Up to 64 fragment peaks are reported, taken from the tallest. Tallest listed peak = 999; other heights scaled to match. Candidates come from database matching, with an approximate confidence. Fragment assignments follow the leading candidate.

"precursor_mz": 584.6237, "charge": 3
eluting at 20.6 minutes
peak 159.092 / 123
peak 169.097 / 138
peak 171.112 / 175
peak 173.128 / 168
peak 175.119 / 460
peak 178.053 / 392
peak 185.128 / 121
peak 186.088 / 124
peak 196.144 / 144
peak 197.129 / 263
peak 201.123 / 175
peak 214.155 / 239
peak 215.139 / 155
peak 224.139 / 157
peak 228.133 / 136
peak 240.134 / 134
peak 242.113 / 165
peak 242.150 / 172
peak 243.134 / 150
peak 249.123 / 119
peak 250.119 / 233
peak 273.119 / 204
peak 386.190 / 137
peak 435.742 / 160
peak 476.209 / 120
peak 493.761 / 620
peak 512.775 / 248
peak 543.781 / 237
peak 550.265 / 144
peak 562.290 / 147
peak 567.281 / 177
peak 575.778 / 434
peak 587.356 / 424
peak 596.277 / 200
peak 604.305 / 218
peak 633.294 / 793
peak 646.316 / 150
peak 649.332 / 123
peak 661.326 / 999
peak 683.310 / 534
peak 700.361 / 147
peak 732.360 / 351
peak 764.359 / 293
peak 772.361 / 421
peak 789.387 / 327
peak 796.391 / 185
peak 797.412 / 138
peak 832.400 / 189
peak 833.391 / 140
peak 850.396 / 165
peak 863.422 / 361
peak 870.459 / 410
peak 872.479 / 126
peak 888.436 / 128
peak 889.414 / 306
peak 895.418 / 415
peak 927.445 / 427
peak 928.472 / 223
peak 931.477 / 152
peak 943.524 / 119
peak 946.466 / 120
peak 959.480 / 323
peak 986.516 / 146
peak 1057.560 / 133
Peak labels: 201.123 -> y2-17 | 249.123 -> b2 | 386.190 -> y9-18^2 | 604.305 -> y7 | 661.326 -> y8 | 772.361 -> y9-17 | 789.387 -> y9 | 850.396 -> b8
Candidates, best first:
* FTSQEVSALQGGGNASAK: 0.90
Modifications: none
Calculated monoisotopic mass: 1750.8486 Da
Error: +0.4 ppm
Explained intensity: 16%
Neutral mass: 1750.849 Da
Order not fixed by the main ion series: F1-T2, S3-A8, G12-K18

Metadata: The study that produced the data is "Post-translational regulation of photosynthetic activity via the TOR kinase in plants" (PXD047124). Biological source: Nicotiana benthamiana. Conditions of this sample: material: leaf; treatment: biotin labelling; extract: streptavidin enrichment of biotinylated proteins. Digest: trypsin. These are HCD spectra acquired on Q Exactive.